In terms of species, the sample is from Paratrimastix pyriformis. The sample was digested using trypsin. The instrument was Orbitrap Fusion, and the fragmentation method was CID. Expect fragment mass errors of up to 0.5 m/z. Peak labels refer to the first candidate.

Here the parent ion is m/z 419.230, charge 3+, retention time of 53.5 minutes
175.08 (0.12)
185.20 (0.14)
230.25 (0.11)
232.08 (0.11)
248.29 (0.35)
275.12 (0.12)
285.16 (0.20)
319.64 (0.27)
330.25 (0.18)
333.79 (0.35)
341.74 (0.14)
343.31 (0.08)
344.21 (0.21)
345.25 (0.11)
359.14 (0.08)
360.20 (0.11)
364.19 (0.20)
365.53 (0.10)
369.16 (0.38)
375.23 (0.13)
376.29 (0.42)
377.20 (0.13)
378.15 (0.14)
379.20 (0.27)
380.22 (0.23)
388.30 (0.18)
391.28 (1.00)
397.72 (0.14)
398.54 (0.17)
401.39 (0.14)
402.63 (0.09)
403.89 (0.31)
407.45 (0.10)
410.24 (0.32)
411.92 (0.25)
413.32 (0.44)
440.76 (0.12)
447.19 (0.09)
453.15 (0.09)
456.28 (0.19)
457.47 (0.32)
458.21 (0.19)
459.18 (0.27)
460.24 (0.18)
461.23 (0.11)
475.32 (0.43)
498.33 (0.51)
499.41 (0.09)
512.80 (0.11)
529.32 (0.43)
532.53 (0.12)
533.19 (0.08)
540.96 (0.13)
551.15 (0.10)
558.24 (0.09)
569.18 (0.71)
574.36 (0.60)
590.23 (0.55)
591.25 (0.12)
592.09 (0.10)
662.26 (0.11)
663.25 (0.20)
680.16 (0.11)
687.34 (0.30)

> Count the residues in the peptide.
A total of 9 residues.

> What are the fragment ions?
175.08 (y1) | 232.08 (y2) | 369.16 (y3) | 498.33 (y4) | 569.18 (y5) | 285.16 (y5^2) | 341.74 (y6^2) | 388.30 (b2) | 574.36 (b3) | 687.34 (b4) | 344.21 (b4^2) | 512.80 (b7^2) | 360.20 (a2) | 413.32 (parent-H2O^3) | 499.41 (y4 M+1)

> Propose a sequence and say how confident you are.
1. (tmt)-ASWLAEHGR [99%]

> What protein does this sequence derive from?
Intraflagellar transport protein 122 homolog (PAPYR_6413, A0ABQ8UJX9), residues 1009 to 1017.

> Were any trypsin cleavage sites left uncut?
There are none.

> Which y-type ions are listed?
y1, y2, y3, y4, y5 and y6.

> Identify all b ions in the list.
b2, b3, b4 and b7.